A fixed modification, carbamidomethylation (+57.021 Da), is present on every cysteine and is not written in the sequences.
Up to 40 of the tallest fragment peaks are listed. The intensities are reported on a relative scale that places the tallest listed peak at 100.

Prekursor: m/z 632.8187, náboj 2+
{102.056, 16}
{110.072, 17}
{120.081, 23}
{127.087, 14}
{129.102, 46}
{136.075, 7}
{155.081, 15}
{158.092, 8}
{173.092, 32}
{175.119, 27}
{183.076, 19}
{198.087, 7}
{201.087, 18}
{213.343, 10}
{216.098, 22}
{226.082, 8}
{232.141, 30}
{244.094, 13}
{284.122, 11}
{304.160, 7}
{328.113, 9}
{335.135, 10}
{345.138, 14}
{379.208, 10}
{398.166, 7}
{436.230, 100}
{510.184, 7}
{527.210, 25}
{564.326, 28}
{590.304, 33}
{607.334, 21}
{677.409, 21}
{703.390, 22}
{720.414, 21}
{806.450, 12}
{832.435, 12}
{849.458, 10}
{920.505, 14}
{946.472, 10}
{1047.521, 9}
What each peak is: none
ID: no peptide assigned
Observed mass: 1263.623 Da

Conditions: In terms of species, the sample is from Dreissena polymorpha. The sample was digested using trypsin. The measurements were made on Q Exactive HF.